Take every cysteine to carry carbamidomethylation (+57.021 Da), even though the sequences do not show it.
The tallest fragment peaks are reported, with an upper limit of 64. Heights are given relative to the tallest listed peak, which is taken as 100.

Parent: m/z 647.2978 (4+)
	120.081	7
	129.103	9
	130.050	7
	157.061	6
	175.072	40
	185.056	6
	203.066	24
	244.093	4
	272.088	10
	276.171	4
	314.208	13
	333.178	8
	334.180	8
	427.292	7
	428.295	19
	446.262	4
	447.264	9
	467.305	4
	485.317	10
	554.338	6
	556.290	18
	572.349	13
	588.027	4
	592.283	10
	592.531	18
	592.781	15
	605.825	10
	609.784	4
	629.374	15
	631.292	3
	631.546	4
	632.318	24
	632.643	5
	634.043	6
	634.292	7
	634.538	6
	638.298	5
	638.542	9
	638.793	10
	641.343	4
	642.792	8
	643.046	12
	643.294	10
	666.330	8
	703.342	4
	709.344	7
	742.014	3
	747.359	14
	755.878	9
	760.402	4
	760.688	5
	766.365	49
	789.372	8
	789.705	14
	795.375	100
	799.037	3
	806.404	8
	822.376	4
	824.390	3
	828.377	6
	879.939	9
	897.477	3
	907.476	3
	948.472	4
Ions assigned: 632.32: y5, 907.48: y7, 556.29: y9^2, 605.83: y10^2, 755.88: y13^2, 806.40: y14^2, 879.94: y15^2, 948.47: y16^2, 632.64: y16^3, 666.33: y17^3, 709.34: y18^3, 747.36: y19^3, 766.37: y20^3, 795.38: y21^3, 824.39: y22^3, 203.07: b2, 185.06: b2-H2O, 272.09: b3-H2O, 175.07: a2, 642.79: precursor-H2O^4, 643.05: precursor-NH3^4, 244.09: internal-NE, 276.17: internal-FK, 120.08: immonium F, 643.29: precursor-NH3^4 isotope
Candidates, best first: {"DSSGNETHFTGNEVGFFKPISCR": "99%"}
Modified residues: only the fixed ones
Molecular formula: C111H164N32O38S
Precursor mass error: +0.6 ppm
Explained intensity: 57%

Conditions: Conditions of this sample: run type: standard. Fragmentation method: HCD. The peptides are synthetic standards.